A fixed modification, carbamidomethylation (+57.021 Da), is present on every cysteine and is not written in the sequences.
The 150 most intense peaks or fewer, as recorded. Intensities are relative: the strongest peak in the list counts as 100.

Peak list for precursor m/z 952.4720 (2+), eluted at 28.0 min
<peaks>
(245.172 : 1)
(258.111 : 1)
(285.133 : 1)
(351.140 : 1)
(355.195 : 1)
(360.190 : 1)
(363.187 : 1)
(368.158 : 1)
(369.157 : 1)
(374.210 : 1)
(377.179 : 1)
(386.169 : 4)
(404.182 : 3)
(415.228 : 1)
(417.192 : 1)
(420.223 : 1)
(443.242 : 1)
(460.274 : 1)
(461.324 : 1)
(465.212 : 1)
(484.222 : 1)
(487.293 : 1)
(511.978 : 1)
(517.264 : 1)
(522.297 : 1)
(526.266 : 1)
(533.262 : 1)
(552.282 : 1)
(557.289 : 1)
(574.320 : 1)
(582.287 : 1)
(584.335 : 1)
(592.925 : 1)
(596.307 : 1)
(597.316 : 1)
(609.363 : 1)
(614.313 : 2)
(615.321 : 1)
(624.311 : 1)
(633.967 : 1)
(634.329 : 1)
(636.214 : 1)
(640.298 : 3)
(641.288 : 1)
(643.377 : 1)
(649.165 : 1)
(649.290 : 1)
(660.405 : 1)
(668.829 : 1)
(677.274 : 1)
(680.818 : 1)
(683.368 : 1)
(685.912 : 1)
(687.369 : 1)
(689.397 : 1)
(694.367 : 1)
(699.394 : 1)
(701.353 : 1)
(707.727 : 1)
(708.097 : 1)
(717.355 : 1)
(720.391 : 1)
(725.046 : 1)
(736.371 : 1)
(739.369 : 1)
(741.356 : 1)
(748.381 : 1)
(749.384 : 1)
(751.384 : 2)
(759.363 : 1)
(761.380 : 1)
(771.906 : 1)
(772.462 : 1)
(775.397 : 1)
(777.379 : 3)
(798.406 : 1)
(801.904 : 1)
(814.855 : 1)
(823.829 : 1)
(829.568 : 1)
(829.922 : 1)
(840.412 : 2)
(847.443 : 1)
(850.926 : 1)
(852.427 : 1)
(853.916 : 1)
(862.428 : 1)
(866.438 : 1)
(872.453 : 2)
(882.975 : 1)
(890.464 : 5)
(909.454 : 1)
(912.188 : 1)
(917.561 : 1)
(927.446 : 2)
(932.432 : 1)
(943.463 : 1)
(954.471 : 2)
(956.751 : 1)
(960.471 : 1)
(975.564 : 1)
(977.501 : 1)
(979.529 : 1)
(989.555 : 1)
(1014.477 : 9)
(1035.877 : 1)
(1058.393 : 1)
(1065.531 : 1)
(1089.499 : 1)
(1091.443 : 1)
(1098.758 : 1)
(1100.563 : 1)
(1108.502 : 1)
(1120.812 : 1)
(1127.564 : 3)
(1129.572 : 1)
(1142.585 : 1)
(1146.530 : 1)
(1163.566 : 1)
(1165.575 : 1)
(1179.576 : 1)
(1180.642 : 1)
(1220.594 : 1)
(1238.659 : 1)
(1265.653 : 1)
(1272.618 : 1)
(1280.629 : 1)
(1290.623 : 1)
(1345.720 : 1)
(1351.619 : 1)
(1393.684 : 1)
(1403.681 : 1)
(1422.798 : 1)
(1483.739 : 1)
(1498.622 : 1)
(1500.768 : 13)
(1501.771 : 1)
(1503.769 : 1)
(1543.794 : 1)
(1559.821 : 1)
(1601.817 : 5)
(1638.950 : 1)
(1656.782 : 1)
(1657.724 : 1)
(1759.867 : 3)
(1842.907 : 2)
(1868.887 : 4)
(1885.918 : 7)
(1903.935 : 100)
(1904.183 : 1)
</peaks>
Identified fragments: y(3) at 363.19, int PLY at 374.21, b(5)-H2O at 386.17, b(5) at 404.18, int PLYL at 487.29, b(7)-H2O at 596.31, b(7) at 614.31, b(7) M+1 at 615.32, y(5) at 640.30, y(6) at 739.37, a(8) at 749.38, b(8)-H2O at 759.36, b(8) at 777.38, y(7) at 840.41, b(9)-H2O at 872.45, b(9) at 890.46, y(8) at 927.45, p-H2O 2+ at 943.46, b(10) at 977.50, y(9) at 1014.48, y(10) at 1127.56, b(12) at 1165.58, y(11)-H2O at 1272.62, y(11) at 1290.62, y(12) at 1403.68, y(13)-NH3 at 1483.74, y(13) at 1500.77, y(13) M+1 at 1501.77, y(14) at 1601.82, b(16) at 1656.78, y(16) at 1759.87, p at 1903.94
Suggested sequence: GSGTTPLYLSSTVNYDTK
Match confidence: 0.99
Modified residues: none; Formula: C83H130N20O31; Cleavages seen: 13 of 17; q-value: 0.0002; Observed mass: 1902.929 Da; Cleavage: one end was not made by the enzyme

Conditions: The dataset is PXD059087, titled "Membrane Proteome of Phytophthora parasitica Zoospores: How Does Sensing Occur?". Taxonomy: Phytophthora nicotianae. Peptides were generated by digestion with trypsin. MS used: timsTOF Pro.